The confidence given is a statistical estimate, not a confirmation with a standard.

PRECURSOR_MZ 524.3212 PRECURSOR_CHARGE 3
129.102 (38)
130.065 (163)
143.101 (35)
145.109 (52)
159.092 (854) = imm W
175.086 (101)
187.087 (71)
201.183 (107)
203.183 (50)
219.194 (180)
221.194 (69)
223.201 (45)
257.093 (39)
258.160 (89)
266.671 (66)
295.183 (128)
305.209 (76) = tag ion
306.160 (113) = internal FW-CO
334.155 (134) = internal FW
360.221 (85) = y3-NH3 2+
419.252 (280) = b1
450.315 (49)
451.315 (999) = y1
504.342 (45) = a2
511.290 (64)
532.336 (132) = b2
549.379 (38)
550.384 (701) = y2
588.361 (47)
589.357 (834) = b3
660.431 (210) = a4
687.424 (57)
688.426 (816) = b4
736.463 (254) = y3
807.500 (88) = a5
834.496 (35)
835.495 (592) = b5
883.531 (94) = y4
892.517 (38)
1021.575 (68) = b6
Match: (itraq8)-NLGVFWVK(itraq8)
Certainty: 99%
Alternatives: none
Chemical formula: C62[13C]14H119N17[15N]2O16; Theoretical neutral mass: 1569.9493 Da; Error: -4.8 ppm; Matched intensity: 80%; Bond coverage: 7 of 7; Species: Phaeodactylum tricornutum; Stretches of unproven order: none

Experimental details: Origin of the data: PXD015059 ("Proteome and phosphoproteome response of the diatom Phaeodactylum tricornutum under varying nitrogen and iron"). The specimen is from Phaeodactylum tricornutum. Proteolysis was carried out with trypsin. Analysis was carried out on LTQ Orbitrap Velos.